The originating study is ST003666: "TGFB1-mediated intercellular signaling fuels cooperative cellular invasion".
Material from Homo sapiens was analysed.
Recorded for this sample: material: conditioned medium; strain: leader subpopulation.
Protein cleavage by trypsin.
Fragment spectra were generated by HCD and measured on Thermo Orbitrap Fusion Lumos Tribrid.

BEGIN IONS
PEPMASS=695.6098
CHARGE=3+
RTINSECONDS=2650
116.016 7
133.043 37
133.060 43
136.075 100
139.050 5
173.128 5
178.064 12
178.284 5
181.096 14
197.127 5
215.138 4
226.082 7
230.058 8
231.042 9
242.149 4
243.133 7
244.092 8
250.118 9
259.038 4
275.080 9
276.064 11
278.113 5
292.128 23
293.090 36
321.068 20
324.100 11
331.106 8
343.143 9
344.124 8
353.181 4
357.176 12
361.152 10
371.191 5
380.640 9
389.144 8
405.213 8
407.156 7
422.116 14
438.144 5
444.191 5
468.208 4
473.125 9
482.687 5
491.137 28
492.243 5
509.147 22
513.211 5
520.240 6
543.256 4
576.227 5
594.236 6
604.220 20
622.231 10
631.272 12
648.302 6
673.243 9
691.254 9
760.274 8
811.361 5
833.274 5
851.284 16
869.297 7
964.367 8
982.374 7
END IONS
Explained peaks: {"133.060": "y1 +N", "293.090": "y2 +C[Carbamidomethyl]", "321.068": "b2 +C[Carbamidomethyl]C[Carbamidomethyl]", "422.116": "b3 +T", "509.147": "b4 +S", "622.231": "b5 +I", "869.297": "b7 +C[Carbamidomethyl]S", "982.374": "b8 +L", "275.080": "y2-18", "276.064": "y2-17", "438.144": "y3-18", "491.137": "b4-18", "604.220": "b5-18", "851.284": "b7-18", "964.367": "b8-18", "133.043": "a1", "594.236": "a5", "215.138": "internal LE-28", "226.082": "internal EN-18", "242.149": "internal QL", "243.133": "internal LE", "244.092": "internal EN", "250.118": "internal NY-28", "278.113": "internal NY", "292.128": "internal YQ", "324.100": "internal YC[Carbamidomethyl]", "343.143": "internal SIC[Carbamidomethyl]-18", "353.181": "internal QLE-18", "357.176": "internal LEN", "361.152": "internal SIC[Carbamidomethyl]", "371.191": "internal QLE", "389.144": "internal ENY-18", "405.213": "internal LYQ", "407.156": "internal ENY", "492.243": "internal SLYQ", "520.240": "internal LENY", "136.075": "imm. Y"}
Proposed sequence: C[Carbamidomethyl]C[Carbamidomethyl]TSIC[Carbamidomethyl]SLYQLENYC[Carbamidomethyl]N [99%]
Modifications: carbamidomethylation on C1, carbamidomethylation on C2, carbamidomethylation on C6 and carbamidomethylation on C15; Formula: C84H129N23O31S4; Intensity explained: 74%; Cleavages seen: 8 of 15; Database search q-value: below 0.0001; Protein match: Insulin (INS, P01308); Protein's organism: Homo sapiens; Precursor neutral mass: 2083.808 Da; Cleavage: one end was not made by the enzyme